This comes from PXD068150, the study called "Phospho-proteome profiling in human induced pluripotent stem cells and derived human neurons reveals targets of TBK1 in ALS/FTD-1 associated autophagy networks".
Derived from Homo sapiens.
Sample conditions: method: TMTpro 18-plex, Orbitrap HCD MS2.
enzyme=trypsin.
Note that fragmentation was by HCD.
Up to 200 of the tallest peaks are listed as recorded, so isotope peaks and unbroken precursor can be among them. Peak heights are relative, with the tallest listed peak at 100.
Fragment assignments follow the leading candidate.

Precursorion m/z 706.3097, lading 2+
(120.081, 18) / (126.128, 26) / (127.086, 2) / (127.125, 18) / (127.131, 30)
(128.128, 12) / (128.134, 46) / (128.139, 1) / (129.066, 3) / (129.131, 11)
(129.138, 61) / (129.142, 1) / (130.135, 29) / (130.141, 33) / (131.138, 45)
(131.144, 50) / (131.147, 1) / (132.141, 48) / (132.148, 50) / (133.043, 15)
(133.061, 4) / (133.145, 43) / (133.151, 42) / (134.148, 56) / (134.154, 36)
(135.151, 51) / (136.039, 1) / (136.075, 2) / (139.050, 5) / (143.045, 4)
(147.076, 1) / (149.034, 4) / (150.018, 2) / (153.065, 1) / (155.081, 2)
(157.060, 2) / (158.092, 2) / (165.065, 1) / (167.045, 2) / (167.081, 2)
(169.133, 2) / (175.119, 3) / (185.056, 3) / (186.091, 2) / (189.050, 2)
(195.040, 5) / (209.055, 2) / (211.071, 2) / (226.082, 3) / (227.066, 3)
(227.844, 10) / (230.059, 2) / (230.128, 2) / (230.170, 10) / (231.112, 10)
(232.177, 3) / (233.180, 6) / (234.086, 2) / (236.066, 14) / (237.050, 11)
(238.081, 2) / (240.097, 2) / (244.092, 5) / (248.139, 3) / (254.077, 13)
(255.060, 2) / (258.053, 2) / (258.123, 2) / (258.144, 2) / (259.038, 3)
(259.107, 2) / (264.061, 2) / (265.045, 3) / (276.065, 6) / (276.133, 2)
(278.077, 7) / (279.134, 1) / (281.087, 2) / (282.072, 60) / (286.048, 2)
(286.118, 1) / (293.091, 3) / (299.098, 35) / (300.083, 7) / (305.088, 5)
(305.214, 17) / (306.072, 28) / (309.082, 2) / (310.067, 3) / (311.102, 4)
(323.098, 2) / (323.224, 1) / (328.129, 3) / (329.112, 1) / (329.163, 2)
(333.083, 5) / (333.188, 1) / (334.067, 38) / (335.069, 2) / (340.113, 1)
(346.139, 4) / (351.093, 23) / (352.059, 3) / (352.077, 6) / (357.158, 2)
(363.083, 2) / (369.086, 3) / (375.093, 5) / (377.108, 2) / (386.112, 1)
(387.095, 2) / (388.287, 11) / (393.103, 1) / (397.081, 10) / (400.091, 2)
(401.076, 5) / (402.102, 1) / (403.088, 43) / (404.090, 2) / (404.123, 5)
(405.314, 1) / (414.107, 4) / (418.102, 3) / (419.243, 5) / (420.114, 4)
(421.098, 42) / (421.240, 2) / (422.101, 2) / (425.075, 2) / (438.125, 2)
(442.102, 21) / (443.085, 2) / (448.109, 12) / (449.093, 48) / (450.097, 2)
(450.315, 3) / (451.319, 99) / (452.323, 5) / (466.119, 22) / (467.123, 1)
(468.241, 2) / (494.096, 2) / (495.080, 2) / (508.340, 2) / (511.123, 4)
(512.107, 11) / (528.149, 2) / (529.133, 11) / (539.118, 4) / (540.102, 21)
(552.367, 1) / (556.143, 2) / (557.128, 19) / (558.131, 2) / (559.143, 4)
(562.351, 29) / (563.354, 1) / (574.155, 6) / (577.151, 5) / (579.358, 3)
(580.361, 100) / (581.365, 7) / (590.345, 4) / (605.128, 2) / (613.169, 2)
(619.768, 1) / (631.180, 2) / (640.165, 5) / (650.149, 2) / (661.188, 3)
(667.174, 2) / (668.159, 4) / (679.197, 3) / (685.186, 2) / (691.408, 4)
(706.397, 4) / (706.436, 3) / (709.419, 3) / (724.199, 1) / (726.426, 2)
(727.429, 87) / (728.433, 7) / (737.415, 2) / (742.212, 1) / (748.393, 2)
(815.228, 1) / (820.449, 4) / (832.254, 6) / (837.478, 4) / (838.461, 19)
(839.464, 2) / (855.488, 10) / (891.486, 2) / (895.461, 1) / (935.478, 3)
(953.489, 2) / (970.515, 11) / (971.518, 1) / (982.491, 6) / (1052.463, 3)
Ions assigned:
| m/z | ion |
|---|---|
| 451.319 | y1 +K[+304.2071] |
| 580.361 | y2 +E |
| 727.429 | y3 +F |
| 556.143 | b4 |
| 685.186 | b5 +E |
| 832.254 | b6 +F |
| 562.351 | y2-H2O |
| 709.419 | y3-H2O |
| 838.461 | y4-H2O |
| 539.118 | b4-NH3 |
| 667.174 | b5-H2O |
| 668.159 | b5-NH3 |
| 815.228 | b6-NH3 |
| 528.149 | a4 |
| 120.081 | imm F |
| 305.214 | cleaved tag |
| 126.128 | reporter ion |
| 127.125 | reporter ion |
| 127.131 | reporter ion |
| 128.128 | reporter ion |
| 128.134 | reporter ion |
| 128.139 | reporter ion |
| 129.131 | reporter ion |
| 129.138 | reporter ion |
| 129.142 | reporter ion |
| 130.135 | reporter ion |
| 130.141 | reporter ion |
| 131.138 | reporter ion |
| 131.144 | reporter ion |
| 131.147 | reporter ion |
| 132.141 | reporter ion |
| 132.148 | reporter ion |
| 133.145 | reporter ion |
| 133.151 | reporter ion |
| 134.148 | reporter ion |
| 134.154 | reporter ion |
| 135.151 | reporter ion |
| 452.323 | y1 iso1 |
| 563.354 | y2-H2O iso1 |
| 581.365 | y2 iso1 |
| 728.433 | y3 iso1 |
| 839.464 | y4-H2O iso1 |
Candidate: [+42.0106]-M[+15.9949]S[+79.9663]QAEFEK[+304.2071]
ID confidence: high
Other possibilities: n/a
Modifications: acetylation on the N-terminus, oxidation on M1, phosphorylation on S2 and a TMTpro tag on K8
Chemical formula: C51[13C]7H92N11[15N]2O23PS
Intensity explained: 55%
Bonds covered: 4 of 7
Protein: Acyl-CoA-binding protein (DBI, P07108)
Organism: Homo sapiens
Residues whose order the peaks leave open: M1-A4